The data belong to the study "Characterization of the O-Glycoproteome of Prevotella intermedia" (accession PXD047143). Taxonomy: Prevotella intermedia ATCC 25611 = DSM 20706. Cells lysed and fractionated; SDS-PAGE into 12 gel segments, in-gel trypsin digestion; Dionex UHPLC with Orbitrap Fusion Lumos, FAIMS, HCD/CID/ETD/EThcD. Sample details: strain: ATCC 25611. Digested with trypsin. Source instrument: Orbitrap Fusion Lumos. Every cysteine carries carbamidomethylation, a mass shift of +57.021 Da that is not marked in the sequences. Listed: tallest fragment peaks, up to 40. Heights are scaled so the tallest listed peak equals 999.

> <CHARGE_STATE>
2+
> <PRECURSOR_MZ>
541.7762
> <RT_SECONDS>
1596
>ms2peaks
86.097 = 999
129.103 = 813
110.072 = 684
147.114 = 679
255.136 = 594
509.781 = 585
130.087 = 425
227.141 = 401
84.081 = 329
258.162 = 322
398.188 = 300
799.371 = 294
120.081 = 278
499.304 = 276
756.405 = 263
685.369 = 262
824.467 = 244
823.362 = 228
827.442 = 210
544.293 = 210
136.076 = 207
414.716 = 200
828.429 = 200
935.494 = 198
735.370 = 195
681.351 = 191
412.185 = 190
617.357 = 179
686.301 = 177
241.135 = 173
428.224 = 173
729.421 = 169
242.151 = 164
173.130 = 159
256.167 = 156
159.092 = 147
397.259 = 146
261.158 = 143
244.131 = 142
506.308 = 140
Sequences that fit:
* [Delta:H(2)C(2)]-LDFHM[Oxidation]HIK 0.90
Modifications: an acetaldehyde adduct on the N-terminus and oxidation on M5
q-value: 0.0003
Order not shown by the fragments: L1-D2
Matched peaks:
84.081	immonium K-17
86.097	immonium L/I
110.072	immonium H
120.081	immonium F
129.103	y1-18
130.087	y1-17
147.114	y1
227.141	a2
255.136	b2
397.259	y3
398.188	M[Oxidation]HI internal
412.185	b6^2+
414.716	y6^2+
509.781	precursor-64^2+
544.293	y4
617.357	y5-64
681.351	y5
686.301	b5
823.362	b6
828.429	y6